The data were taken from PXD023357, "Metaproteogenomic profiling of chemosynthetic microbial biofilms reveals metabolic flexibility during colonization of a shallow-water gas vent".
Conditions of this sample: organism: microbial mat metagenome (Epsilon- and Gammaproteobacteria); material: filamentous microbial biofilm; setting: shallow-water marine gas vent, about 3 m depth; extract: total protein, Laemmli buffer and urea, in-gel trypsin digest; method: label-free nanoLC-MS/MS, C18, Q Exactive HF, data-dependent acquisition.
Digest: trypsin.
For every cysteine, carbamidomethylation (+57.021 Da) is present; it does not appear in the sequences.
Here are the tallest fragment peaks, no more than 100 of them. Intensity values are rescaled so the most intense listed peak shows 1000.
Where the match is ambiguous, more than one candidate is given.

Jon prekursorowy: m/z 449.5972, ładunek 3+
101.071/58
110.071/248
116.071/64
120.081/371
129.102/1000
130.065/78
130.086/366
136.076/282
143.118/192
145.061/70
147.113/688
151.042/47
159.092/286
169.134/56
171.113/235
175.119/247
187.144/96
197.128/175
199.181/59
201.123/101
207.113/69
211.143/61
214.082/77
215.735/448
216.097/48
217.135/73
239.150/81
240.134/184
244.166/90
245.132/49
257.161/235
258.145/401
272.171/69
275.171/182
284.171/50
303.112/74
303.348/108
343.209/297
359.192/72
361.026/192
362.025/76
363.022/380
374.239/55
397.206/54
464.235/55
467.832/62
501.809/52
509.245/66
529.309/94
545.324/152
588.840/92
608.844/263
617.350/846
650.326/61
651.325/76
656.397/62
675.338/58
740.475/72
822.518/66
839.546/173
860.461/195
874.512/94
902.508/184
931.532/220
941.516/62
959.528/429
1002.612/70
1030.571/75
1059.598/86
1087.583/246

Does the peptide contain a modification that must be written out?
None.

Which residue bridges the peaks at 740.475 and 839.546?
The two peaks differ by 99.071; this matches valine (V), residue mass 99.068.

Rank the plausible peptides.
{"LGSSYVRPLVQK": "99%"}

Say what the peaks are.
101.071 = immonium Q, 129.102 = y1-H2O, 130.086 = y1-NH3, 136.076 = immonium Y, 143.118 = a2, 147.113 = y1, 171.113 = b2, 240.134 = b3-H2O, 244.166 = y4++, 257.161 = y2-H2O, 258.145 = b3, 275.171 = y2, 374.239 = y3, 501.809 = y8++, 545.324 = y9++, 588.840 = y10++, 608.844 = y11-NH3++, 617.350 = y11++, 740.475 = y6, 822.518 = y7-NH3, 839.546 = y7, 860.461 = b8, 1002.612 = y8